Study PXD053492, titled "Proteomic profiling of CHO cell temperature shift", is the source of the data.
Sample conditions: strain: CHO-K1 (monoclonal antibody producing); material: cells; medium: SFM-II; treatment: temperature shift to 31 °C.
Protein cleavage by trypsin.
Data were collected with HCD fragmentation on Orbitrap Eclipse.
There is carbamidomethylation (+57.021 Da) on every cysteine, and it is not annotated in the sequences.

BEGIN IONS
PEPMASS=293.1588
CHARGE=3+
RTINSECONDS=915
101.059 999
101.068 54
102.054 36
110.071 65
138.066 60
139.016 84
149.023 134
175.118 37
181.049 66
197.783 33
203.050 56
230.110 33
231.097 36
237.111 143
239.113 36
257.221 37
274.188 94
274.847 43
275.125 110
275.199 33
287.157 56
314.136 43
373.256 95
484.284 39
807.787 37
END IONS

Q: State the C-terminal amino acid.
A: Arginine (R)

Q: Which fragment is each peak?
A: 102.054 imm E, 110.071 imm H, 138.066 b2 2+, 175.118 y1, 274.188 y2, 275.125 b2, 287.157 prec-H2O 3+, 373.256 y3, 484.284 y4-H2O

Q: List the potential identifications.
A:
- HHTEVVR: secure

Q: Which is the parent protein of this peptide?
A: Large ribosomal subunit protein bL21m (Mrpl21, G3IEZ6), residues 79 to 85.

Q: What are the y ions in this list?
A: y1, y2 and y3.

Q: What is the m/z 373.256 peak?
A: The peak at m/z 373.256 belongs to y3, i.e. the last 3 residues (VVR), charge 1+.